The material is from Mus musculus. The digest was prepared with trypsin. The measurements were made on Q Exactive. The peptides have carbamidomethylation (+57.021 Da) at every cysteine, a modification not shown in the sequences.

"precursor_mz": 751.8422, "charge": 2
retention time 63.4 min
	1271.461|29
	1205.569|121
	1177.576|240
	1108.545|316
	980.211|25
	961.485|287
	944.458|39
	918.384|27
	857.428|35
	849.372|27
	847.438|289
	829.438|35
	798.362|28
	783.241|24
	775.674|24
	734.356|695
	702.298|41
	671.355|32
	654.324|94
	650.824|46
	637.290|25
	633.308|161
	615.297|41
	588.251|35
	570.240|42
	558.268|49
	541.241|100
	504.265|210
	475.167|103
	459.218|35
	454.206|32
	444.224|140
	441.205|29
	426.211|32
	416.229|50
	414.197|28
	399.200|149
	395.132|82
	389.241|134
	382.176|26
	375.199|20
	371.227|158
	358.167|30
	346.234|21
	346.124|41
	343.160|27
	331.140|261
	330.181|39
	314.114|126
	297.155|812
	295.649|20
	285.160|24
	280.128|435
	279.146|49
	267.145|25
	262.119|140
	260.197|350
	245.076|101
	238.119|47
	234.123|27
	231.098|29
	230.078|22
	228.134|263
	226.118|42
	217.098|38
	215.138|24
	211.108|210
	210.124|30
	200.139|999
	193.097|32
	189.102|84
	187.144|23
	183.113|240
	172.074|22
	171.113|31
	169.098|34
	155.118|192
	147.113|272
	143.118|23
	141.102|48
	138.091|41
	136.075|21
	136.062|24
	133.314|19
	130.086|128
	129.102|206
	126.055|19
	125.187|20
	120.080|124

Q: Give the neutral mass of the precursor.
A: Multiplying (m/z − 1.00728) by 2 gives a neutral mass of 1501.670 Da.

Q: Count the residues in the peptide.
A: Length: 12 residues.

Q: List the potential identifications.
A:
#1 NLS[+79.9663]FNITEDELK (99%)

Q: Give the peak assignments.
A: 200.139 a2; 297.155 b3-H3PO4; 734.356 y6; 260.197 y2; 1108.545 y9; 847.438 y7; 961.485 y8; 147.113 y1; 228.134 b2; 1177.576 y10-H3PO4; 211.108 b2-NH3; 504.265 y4; 129.102 y1-H2O; 633.308 y5; 371.227 y3-H2O; 262.119 internal-FN; 444.224 b4-H3PO4; 389.241 y3; 130.086 y1-NH3; 120.080 immonium F; 475.167 internal-TEDE; 245.076 internal-ED; 395.132 b3; 558.268 b5-H3PO4; 615.297 y5-H2O; 346.124 internal-TED; 944.458 y8-NH3; 829.438 y7-H2O; 671.355 b6-H3PO4; 210.124 b2-H2O; 231.098 internal-TE; 234.123 internal-FN-CO; 215.138 internal-IT; 187.144 internal-IT-CO